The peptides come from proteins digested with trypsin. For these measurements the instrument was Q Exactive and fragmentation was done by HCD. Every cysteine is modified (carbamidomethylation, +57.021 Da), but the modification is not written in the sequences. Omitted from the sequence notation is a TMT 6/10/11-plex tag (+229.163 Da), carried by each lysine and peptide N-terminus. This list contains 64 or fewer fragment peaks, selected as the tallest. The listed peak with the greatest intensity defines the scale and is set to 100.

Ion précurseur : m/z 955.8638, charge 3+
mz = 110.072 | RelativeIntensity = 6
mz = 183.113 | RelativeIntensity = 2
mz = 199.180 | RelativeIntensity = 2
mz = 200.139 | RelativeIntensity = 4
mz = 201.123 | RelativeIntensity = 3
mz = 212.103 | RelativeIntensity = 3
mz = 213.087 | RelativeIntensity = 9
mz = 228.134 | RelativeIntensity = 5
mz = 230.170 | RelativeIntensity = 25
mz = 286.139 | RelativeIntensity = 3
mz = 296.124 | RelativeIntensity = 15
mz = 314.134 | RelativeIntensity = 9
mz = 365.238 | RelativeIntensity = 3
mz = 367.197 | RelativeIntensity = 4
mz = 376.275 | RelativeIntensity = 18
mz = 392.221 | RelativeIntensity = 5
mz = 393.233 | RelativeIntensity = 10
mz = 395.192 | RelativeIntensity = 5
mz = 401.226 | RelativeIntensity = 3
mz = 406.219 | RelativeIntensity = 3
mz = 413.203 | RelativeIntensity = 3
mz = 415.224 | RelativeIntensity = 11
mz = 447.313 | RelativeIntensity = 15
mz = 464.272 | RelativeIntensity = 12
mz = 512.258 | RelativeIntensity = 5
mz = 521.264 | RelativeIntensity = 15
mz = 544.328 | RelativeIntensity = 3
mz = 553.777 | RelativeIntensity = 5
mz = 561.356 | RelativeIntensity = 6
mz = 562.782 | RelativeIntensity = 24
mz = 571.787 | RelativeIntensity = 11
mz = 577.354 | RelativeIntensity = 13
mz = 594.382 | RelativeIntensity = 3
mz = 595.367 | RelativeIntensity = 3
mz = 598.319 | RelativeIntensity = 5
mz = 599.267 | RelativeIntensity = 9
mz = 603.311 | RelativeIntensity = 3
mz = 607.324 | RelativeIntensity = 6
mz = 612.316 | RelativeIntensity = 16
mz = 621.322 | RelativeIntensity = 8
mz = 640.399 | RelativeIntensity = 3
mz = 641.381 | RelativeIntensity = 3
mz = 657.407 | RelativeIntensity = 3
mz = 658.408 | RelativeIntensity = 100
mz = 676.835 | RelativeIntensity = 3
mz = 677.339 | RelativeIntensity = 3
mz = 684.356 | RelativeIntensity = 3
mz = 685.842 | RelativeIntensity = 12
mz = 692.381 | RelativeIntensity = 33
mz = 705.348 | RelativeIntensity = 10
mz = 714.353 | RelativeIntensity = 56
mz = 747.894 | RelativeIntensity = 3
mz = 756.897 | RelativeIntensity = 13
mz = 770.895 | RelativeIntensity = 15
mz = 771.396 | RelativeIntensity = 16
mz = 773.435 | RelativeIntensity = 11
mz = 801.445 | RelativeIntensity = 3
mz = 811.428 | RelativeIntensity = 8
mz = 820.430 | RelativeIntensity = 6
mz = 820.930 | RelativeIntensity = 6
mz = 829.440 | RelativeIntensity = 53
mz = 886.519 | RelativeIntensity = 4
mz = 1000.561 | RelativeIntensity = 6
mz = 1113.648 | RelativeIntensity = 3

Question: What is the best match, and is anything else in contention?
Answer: YALN[Deamidated]HPDTVEGLVLINIDPNAK
Confidence: 99%

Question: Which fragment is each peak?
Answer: 658.408 y4, 714.353 b11++, 829.440 b5, 692.381 b4, 230.170 whole tag, 562.782 b8-H2O++, 376.275 y1, 612.316 b9-H2O++, 771.396 b12++ isotope, 770.895 b12++, 296.124 PDT-H2O internal, 447.313 y2, 521.264 b7++, 577.354 b3, 685.842 b10++, 464.272 b2, 773.435 y5, 415.224 b5++, 571.787 b8++, 705.348 b11-H2O++, 393.233 b1, 314.134 PDT internal, 213.087 PD internal, 599.267 PDTVEG internal, 621.322 b9++, 811.428 b5-H2O, 561.356 y3, 820.930 b13++ isotope, 1000.561 y7, 110.072 immonium H, 820.430 b13++, 228.134 IN internal, 512.258 b7-H2O++, 886.519 y6, 200.139 IN-CO internal, 641.381 y4-NH3, 801.445 a5, 640.399 y4-H2O, 677.339 b10-H2O++ isotope, 201.123 TV internal, 365.238 a1, 286.139 VEG internal, 212.103 PN internal, 413.203 PDTV internal, 1113.648 y8, 406.219 b5-H2O++, 544.328 y3-NH3, 676.835 b10-H2O++, 183.113 TV-H2O internal

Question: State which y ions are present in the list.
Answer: y1, y2, y3, y4, y5, y6, y7 and y8.

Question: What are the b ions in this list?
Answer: b1, b2, b3, b4, b5, b7, b8, b9, b10, b11, b12 and b13.

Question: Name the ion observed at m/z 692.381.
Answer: The ion observed at m/z 692.381 is b4. It represents the first 4 residues (YALN), charge 1+.

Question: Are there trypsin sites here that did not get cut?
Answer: There are none.